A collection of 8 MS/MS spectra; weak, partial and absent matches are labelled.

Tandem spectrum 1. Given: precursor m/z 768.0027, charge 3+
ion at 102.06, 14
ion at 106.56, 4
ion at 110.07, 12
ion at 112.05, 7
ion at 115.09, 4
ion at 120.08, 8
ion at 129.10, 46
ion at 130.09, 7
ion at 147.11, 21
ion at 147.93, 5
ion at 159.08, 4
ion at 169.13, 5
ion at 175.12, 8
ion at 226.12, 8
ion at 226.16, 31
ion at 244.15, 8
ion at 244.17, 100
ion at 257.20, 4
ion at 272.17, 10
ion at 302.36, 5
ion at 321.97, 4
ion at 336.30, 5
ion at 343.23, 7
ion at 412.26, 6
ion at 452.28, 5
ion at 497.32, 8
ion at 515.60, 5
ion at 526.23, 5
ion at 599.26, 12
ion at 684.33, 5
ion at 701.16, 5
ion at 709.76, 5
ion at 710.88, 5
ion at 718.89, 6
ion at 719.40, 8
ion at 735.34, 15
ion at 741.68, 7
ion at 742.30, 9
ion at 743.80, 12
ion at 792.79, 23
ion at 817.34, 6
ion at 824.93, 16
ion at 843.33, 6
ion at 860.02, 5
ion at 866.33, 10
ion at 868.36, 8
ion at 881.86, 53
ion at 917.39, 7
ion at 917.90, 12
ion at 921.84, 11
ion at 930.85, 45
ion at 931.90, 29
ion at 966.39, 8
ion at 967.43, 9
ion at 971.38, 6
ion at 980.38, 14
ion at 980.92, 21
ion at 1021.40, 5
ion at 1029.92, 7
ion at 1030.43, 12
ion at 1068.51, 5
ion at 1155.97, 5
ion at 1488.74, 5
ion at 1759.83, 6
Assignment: not identified

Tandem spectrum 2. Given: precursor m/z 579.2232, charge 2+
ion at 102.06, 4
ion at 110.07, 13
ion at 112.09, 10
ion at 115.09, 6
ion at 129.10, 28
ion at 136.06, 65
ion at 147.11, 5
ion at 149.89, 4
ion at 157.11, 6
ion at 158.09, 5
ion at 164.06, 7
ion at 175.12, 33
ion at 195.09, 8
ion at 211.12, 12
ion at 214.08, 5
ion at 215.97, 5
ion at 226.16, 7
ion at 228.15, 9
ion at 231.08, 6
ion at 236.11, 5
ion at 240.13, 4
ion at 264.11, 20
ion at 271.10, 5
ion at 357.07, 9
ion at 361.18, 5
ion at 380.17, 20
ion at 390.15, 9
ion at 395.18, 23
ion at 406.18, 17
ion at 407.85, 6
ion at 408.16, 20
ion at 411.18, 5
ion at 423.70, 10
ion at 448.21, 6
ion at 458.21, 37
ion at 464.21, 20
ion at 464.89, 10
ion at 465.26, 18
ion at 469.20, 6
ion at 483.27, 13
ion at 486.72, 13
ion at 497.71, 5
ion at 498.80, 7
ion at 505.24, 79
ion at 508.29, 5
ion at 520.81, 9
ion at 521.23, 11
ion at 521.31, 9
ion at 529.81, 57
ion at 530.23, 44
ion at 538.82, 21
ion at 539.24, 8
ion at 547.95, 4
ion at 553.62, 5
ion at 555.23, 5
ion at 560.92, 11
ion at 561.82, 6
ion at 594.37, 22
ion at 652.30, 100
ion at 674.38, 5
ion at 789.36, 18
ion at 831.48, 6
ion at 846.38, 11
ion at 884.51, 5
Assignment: SGS[Phospho]GHFGSGER (good, 95%)
Ions assigned:
ion at 102.06, 4 "Imm-E"
ion at 110.07, 13 "Imm-H"
ion at 112.09, 10 "Imm-R-NH3"
ion at 115.09, 6 "unknown"
ion at 129.10, 28 "unknown"
ion at 136.06, 65 "unknown"
ion at 147.11, 5 "unknown"
ion at 149.89, 4 "unknown"
ion at 157.11, 6 "y1-H2O"
ion at 158.09, 5 "y1-NH3"
ion at 164.06, 7 "unknown"
ion at 175.12, 33 "y1"
ion at 195.09, 8 "internal GH"
ion at 211.12, 12 "unknown"
ion at 214.08, 5 "b3-H3PO4"
ion at 215.97, 5 "unknown"
ion at 226.16, 7 "unknown"
ion at 228.15, 9 "unknown"
ion at 231.08, 6 "unknown"
ion at 236.11, 5 "unknown"
ion at 240.13, 4 "unknown"
ion at 264.11, 20 "unknown"
ion at 271.10, 5 "b4-H3PO4"
ion at 357.07, 9 "unknown"
ion at 361.18, 5 "y3"
ion at 380.17, 20 "unknown"
ion at 390.15, 9 "unknown"
ion at 395.18, 23 "y7++"
ion at 406.18, 17 "unknown"
ion at 407.85, 6 "unknown"
ion at 408.16, 20 "b5-H3PO4"
ion at 411.18, 5 "unknown"
ion at 423.70, 10 "y8++"
ion at 448.21, 6 "y4"
ion at 458.21, 37 "y9-H3PO4++"
ion at 464.21, 20 "unknown"
ion at 464.89, 10 "unknown"
ion at 465.26, 18 "unknown"
ion at 469.20, 6 "unknown"
ion at 483.27, 13 "unknown"
ion at 486.72, 13 "y10-H3PO4++"
ion at 497.71, 5 "unknown"
ion at 498.80, 7 "unknown"
ion at 505.24, 79 "y5"
ion at 508.29, 5 "unknown"
ion at 520.81, 9 "unknown"
ion at 521.23, 11 "unknown"
ion at 521.31, 9 "unknown"
ion at 529.81, 57 "unknown"
ion at 530.23, 44 "parent-H3PO4++"
ion at 538.82, 21 "unknown"
ion at 539.24, 8 "unknown"
ion at 547.95, 4 "unknown"
ion at 553.62, 5 "unknown"
ion at 555.23, 5 "b6-H3PO4"
ion at 560.92, 11 "unknown"
ion at 561.82, 6 "unknown"
ion at 594.37, 22 "unknown"
ion at 652.30, 100 "y6"
ion at 674.38, 5 "unknown"
ion at 789.36, 18 "y7"
ion at 831.48, 6 "unknown"
ion at 846.38, 11 "y8"
ion at 884.51, 5 "unknown"

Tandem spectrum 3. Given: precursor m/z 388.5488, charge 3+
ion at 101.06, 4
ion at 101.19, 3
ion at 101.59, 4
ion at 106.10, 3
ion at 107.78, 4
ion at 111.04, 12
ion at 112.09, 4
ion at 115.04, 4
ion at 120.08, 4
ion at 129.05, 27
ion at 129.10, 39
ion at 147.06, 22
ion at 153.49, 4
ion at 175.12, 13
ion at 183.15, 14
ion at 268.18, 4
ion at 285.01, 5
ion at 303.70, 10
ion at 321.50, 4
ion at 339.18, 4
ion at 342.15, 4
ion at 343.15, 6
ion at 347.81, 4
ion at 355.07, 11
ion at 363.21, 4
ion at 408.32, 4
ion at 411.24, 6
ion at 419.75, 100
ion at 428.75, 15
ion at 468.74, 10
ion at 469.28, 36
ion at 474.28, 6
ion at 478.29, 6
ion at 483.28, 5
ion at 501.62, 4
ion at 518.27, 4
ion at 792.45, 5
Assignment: KVDVPT[Phospho]RLR (good, 95%); KVPRVS[Phospho]LER (speculative, 5%)
Ions assigned for the first candidate:
ion at 101.06, 4 "unknown"
ion at 101.19, 3 "unknown"
ion at 101.59, 4 "unknown"
ion at 106.10, 3 "unknown"
ion at 107.78, 4 "unknown"
ion at 111.04, 12 "unknown"
ion at 112.09, 4 "Imm-R-NH3"
ion at 115.04, 4 "unknown"
ion at 120.08, 4 "unknown"
ion at 129.05, 27 "unknown"
ion at 129.10, 39 "unknown"
ion at 147.06, 22 "unknown"
ion at 153.49, 4 "unknown"
ion at 175.12, 13 "y1"
ion at 183.15, 14 "unknown"
ion at 268.18, 4 "unknown"
ion at 285.01, 5 "unknown"
ion at 303.70, 10 "unknown"
ion at 321.50, 4 "unknown"
ion at 339.18, 4 "unknown"
ion at 342.15, 4 "unknown"
ion at 343.15, 6 "unknown"
ion at 347.81, 4 "unknown"
ion at 355.07, 11 "unknown"
ion at 363.21, 4 "unknown"
ion at 408.32, 4 "unknown"
ion at 411.24, 6 "y6++"
ion at 419.75, 100 "y7-H3PO4++"
ion at 428.75, 15 "unknown"
ion at 468.74, 10 "y7++"
ion at 469.28, 36 "y8-H3PO4++"
ion at 474.28, 6 "unknown"
ion at 478.29, 6 "unknown"
ion at 483.28, 5 "unknown"
ion at 501.62, 4 "unknown"
ion at 518.27, 4 "y8++"
ion at 792.45, 5 "unknown"

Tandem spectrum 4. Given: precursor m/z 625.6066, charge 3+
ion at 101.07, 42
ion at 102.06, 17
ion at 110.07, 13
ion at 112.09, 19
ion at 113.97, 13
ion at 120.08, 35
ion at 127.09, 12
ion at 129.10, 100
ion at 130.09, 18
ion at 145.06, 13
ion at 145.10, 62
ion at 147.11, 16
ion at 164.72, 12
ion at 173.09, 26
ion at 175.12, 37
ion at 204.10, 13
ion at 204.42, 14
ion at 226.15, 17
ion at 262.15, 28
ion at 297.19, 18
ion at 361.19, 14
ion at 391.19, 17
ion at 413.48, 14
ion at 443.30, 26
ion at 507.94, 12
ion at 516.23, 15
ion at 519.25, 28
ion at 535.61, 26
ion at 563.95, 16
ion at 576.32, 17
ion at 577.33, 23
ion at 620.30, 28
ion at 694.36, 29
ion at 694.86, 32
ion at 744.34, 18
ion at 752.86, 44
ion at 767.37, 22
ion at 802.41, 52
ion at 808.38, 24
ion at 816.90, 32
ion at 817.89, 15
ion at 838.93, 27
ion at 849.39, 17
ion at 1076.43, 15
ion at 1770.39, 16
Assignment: GSQNSRVS[Phospho]PDFTQESR (good, 85%); GSQNS[Phospho]RVSPDFTQESR (speculative, 15%)
Ions assigned for the first candidate:
ion at 101.07, 42 "Imm-Q"
ion at 102.06, 17 "Imm-E"
ion at 110.07, 13 "unknown"
ion at 112.09, 19 "Imm-R-NH3"
ion at 113.97, 13 "unknown"
ion at 120.08, 35 "Imm-F"
ion at 127.09, 12 "unknown"
ion at 129.10, 100 "unknown"
ion at 130.09, 18 "unknown"
ion at 145.06, 13 "b2"
ion at 145.10, 62 "unknown"
ion at 147.11, 16 "unknown"
ion at 164.72, 12 "unknown"
ion at 173.09, 26 "unknown"
ion at 175.12, 37 "y1"
ion at 204.10, 13 "unknown"
ion at 204.42, 14 "unknown"
ion at 226.15, 17 "unknown"
ion at 262.15, 28 "y2"
ion at 297.19, 18 "unknown"
ion at 361.19, 14 "unknown"
ion at 391.19, 17 "y3"
ion at 413.48, 14 "unknown"
ion at 443.30, 26 "unknown"
ion at 507.94, 12 "unknown"
ion at 516.23, 15 "unknown"
ion at 519.25, 28 "y4"
ion at 535.61, 26 "unknown"
ion at 563.95, 16 "unknown"
ion at 576.32, 17 "unknown"
ion at 577.33, 23 "unknown"
ion at 620.30, 28 "y5"
ion at 694.36, 29 "unknown"
ion at 694.86, 32 "unknown"
ion at 744.34, 18 "unknown"
ion at 752.86, 44 "y13-H3PO4++"
ion at 767.37, 22 "y6"
ion at 802.41, 52 "unknown"
ion at 808.38, 24 "unknown"
ion at 816.90, 32 "y14-H3PO4++"
ion at 817.89, 15 "unknown"
ion at 838.93, 27 "unknown"
ion at 849.39, 17 "unknown"
ion at 1076.43, 15 "unknown"
ion at 1770.39, 16 "unknown"

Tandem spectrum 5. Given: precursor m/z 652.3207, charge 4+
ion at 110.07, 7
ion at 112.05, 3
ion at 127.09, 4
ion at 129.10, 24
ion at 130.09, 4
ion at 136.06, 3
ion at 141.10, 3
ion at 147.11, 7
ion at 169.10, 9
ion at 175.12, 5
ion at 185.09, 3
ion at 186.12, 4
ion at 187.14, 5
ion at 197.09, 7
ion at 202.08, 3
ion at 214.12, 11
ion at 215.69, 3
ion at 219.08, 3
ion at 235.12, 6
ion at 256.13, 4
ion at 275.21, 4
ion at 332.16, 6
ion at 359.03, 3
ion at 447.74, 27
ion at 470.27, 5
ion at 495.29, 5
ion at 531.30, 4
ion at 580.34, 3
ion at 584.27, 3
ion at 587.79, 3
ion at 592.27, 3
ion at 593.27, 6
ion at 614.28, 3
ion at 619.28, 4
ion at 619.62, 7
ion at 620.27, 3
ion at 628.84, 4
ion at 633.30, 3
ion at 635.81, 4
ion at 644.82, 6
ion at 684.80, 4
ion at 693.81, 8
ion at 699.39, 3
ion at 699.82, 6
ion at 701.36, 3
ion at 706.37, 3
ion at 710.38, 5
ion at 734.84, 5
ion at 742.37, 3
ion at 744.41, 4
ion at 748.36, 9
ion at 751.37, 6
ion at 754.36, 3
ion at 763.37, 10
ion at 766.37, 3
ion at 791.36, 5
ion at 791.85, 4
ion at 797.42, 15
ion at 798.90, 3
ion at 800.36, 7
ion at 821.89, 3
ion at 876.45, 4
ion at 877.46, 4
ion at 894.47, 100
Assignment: unidentified

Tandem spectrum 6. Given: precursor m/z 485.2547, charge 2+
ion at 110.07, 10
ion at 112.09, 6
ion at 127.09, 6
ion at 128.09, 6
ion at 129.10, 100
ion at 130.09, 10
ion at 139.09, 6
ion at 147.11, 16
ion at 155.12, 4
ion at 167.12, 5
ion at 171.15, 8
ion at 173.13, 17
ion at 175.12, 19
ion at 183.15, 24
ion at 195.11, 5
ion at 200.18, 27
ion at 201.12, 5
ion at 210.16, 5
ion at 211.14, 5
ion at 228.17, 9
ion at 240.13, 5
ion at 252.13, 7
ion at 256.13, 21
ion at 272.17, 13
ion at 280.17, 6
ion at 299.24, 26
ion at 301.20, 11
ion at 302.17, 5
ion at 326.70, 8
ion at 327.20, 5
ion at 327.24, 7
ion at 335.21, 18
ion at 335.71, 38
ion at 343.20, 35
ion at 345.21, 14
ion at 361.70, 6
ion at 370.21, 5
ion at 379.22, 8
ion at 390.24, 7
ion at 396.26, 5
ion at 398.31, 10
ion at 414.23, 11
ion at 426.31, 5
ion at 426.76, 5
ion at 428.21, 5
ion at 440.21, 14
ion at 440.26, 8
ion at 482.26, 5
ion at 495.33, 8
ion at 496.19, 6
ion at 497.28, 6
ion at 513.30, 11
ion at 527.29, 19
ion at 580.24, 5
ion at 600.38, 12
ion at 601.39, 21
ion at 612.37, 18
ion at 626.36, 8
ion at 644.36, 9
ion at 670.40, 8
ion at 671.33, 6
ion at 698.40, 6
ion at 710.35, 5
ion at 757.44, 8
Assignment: no confident match

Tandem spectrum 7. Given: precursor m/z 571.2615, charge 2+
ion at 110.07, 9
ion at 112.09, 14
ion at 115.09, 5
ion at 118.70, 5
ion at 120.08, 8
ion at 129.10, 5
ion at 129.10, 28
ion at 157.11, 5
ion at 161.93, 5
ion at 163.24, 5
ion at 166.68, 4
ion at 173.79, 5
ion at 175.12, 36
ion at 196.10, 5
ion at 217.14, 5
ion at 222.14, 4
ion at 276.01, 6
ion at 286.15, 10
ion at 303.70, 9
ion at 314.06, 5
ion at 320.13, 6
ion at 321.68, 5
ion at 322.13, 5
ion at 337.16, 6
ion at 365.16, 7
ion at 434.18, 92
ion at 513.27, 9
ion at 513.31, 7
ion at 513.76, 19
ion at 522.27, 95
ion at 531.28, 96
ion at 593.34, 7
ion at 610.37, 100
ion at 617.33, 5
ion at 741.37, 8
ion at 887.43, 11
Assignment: unassigned

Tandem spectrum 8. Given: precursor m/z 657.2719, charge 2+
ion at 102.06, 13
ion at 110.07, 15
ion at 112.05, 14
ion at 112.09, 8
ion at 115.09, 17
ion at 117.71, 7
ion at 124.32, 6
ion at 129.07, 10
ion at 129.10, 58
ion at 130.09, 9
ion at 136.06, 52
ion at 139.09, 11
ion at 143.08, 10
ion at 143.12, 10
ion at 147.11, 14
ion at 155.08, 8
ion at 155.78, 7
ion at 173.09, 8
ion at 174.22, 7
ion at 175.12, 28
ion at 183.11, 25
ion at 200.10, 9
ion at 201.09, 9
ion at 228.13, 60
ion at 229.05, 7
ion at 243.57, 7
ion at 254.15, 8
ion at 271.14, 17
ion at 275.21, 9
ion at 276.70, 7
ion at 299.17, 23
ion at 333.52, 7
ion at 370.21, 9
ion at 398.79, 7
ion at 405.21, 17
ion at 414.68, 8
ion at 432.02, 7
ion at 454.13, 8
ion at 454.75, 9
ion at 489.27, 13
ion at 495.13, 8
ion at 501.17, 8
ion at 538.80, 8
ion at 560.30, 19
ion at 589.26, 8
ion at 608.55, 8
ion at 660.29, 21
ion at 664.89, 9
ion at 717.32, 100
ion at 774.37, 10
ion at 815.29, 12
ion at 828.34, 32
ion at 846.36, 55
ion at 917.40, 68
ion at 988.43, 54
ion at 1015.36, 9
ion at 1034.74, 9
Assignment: GAVAAEGAS[Phospho]DTER (good, 95%)
Ions assigned:
ion at 102.06, 13 "Imm-E"
ion at 110.07, 15 "unknown"
ion at 112.05, 14 "unknown"
ion at 112.09, 8 "Imm-R-NH3"
ion at 115.09, 17 "internal AA-CO"
ion at 117.71, 7 "unknown"
ion at 124.32, 6 "unknown"
ion at 129.07, 10 "b2"
ion at 129.10, 58 "unknown"
ion at 130.09, 9 "unknown"
ion at 136.06, 52 "unknown"
ion at 139.09, 11 "unknown"
ion at 143.08, 10 "internal AA"
ion at 143.12, 10 "unknown"
ion at 147.11, 14 "unknown"
ion at 155.08, 8 "unknown"
ion at 155.78, 7 "unknown"
ion at 173.09, 8 "internal AE-CO"
ion at 174.22, 7 "unknown"
ion at 175.12, 28 "y1"
ion at 183.11, 25 "unknown"
ion at 200.10, 9 "unknown"
ion at 201.09, 9 "internal AE"
ion at 228.13, 60 "b3"
ion at 229.05, 7 "unknown"
ion at 243.57, 7 "unknown"
ion at 254.15, 8 "unknown"
ion at 271.14, 17 "unknown"
ion at 275.21, 9 "unknown"
ion at 276.70, 7 "unknown"
ion at 299.17, 23 "b4"
ion at 333.52, 7 "unknown"
ion at 370.21, 9 "b5"
ion at 398.79, 7 "unknown"
ion at 405.21, 17 "y3"
ion at 414.68, 8 "unknown"
ion at 432.02, 7 "unknown"
ion at 454.13, 8 "unknown"
ion at 454.75, 9 "unknown"
ion at 489.27, 13 "unknown"
ion at 495.13, 8 "unknown"
ion at 501.17, 8 "unknown"
ion at 538.80, 8 "unknown"
ion at 560.30, 19 "unknown"
ion at 589.26, 8 "y5-H3PO4"
ion at 608.55, 8 "unknown"
ion at 660.29, 21 "y6-H3PO4"
ion at 664.89, 9 "unknown"
ion at 717.32, 100 "y7-H3PO4"
ion at 774.37, 10 "unknown"
ion at 815.29, 12 "y7"
ion at 828.34, 32 "unknown"
ion at 846.36, 55 "y8-H3PO4"
ion at 917.40, 68 "y9-H3PO4"
ion at 988.43, 54 "y10-H3PO4"
ion at 1015.36, 9 "unknown"
ion at 1034.74, 9 "unknown"

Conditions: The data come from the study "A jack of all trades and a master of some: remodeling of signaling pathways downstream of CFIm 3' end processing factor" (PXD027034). The specimen is from Homo sapiens. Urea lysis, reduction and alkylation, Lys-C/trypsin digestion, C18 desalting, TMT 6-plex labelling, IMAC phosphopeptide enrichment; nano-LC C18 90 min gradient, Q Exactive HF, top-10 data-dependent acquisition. The peptides were measured on Q Exactive HF.